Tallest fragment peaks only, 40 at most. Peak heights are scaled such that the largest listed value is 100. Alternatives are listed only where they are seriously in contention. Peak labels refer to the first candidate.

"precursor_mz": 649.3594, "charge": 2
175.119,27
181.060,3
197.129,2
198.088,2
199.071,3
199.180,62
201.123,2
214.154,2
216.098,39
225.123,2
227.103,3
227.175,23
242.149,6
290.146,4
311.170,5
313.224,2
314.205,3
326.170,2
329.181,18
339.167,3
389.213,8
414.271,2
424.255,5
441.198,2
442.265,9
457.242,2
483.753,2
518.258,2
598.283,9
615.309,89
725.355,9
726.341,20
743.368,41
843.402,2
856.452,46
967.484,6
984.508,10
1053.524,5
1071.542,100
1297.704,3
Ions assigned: y(1) +R at 175.119, y(2) +D at 290.146, y(3) +V at 389.213, y(4) +E at 518.258, y(5) +P at 615.309, y(6) +Q at 743.368, y(7) +I at 856.452, y(8) +Q at 984.508, y(9) +S at 1071.542, b(2) +LI at 227.175, b(3) +S at 314.205, b(4) +Q at 442.265, y(5)-NH3 at 598.283, y(6)-H2O at 725.355, y(6)-NH3 at 726.341, y(8)-NH3 at 967.484, y(8)-H2O++ at 483.753, y(9)-H2O at 1053.524, b(4)-H2O at 424.255, a(2) at 199.180, a(4) at 414.271, precursor at 1297.704, int SQ-H2O at 198.088, int IS at 201.123, int QI-CO at 214.154, int SQ at 216.098, int PE at 227.103, int QI at 242.149, int ISQ-H2O at 311.170, int PEV at 326.170, int ISQ at 329.181, int PEVD at 441.198, int SQIQ at 457.242
Interpretation: LISQIQPEVDR
Conf.: 99%
Alternatives: none found
PTMs: none
Chemical formula: C56H96N16O19
Calculated mass: 1296.7038 Da
Error: +0.4 ppm
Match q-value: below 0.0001
From protein: Lymphoid-specific helicase (HELLS, Q9NRZ9)
Location: 531-541
Organism: Homo sapiens
Neutral mass: 1296.704 Da

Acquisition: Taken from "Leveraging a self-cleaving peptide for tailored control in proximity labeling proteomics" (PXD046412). The sample originates from Homo sapiens. Sample conditions: material: cells; extract: streptavidin pull-down of biotinylated proteins. The digesting enzyme was trypsin. Run on Q Exactive HF. Peaks come from MaxQuant's processed lists, in which most multiply charged fragments are given as 1+.